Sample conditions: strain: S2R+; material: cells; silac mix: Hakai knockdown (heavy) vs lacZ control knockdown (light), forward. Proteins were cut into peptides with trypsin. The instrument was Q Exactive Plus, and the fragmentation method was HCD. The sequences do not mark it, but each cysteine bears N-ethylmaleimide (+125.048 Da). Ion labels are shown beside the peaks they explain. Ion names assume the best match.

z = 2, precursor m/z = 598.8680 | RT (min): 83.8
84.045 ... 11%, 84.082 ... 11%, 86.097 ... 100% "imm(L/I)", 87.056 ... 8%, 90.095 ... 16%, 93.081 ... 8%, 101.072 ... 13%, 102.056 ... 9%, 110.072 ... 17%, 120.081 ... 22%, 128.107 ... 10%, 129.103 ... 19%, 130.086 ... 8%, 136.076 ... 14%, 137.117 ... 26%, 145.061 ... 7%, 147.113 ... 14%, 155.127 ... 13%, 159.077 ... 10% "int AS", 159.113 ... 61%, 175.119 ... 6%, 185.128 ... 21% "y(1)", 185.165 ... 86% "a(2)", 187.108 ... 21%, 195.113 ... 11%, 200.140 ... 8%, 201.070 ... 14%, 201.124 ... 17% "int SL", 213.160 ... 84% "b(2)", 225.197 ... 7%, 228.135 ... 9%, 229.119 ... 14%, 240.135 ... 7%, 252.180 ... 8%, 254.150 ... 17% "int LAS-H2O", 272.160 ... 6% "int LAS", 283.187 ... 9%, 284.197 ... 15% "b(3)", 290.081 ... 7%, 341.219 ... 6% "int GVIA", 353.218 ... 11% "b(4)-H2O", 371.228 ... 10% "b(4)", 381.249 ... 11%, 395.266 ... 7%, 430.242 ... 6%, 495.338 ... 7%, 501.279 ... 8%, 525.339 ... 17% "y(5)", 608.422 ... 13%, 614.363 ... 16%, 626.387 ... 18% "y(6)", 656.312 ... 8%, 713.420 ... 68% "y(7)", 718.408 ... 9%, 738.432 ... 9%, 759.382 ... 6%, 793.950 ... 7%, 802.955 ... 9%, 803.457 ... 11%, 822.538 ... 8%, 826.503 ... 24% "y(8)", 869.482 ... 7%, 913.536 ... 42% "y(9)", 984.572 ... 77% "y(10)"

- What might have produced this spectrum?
  VLASLSTGVIAR[Label:13C(6)15N(4)] [99%]

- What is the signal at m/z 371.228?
  Identity of m/z 371.228: b(4) - the first 4 residues (VLAS), charge 1+.

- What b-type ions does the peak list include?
  b2, b3 and b4.